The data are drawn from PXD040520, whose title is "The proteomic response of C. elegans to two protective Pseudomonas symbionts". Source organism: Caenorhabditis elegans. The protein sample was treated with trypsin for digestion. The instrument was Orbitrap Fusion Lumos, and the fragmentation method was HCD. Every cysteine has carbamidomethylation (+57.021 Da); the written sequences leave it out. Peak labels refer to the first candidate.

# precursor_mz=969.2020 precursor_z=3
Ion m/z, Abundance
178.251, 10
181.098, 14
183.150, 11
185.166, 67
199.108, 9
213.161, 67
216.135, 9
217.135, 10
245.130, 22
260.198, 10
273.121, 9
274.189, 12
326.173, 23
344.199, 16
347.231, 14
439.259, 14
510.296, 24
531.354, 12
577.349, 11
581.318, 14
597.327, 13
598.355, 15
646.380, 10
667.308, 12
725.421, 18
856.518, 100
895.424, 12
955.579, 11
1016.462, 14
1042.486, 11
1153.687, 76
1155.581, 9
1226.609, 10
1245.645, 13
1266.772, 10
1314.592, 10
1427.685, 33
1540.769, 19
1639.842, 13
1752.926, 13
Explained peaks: int. PT-H2O (181.098) | a2 (185.166) | int. PT (199.108) | b2 (213.161) | int. SK (216.135) | y2 (260.198) | int. SNA (273.121) | int. PID (326.173) | y3 (347.231) | int. PIDL (439.259) | b5-NH3 (510.296) | y5 (531.354) | y11²⁺ (577.349) | int. PIDLAS (597.327) | b6 (598.355) | y6 (646.380) | y8 (856.518) | y9 (955.579) | y11 (1153.687) | y12 (1266.772) | b15 (1639.842) | b16 (1752.926)
Assignment: IVISNAFIDLHEASELPTVPIDLASKL
Conf.: very likely
PTMs: none
Elemental formula: C133H217N31O41
Precursor mass error: -0.2 ppm
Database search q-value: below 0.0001
Taxon: Caenorhabditis elegans
Order taken from the database: I1-V2, I3-A6, F7-E15, P17-T18, P20-I21, L23-A24, K26-L27